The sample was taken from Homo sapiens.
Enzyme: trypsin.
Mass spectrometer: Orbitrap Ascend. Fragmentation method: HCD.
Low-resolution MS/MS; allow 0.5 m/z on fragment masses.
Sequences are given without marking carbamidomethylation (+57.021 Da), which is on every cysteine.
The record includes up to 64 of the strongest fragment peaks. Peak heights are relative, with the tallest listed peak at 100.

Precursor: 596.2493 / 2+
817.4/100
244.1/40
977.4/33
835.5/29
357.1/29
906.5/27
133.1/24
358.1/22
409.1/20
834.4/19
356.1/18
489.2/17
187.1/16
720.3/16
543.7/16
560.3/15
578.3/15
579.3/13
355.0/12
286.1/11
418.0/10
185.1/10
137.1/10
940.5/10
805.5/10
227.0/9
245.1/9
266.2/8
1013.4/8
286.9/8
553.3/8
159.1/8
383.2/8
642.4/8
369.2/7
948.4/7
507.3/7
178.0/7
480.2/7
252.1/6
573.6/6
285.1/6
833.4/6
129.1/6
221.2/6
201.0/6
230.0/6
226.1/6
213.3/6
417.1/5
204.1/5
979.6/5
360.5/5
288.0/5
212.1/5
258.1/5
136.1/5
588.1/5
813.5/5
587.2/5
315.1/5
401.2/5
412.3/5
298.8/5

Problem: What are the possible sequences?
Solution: LTCPCCNTR(+10)
Confidence in the match: 0.99

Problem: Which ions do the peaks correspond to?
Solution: 185.1 y1, 187.1 a2, 286.1 y2, 383.2 y3-NH3, 409.1 y6^2+, 489.2 y7^2+, 560.3 y4, 720.3 y5, 817.4 y6, 977.4 y7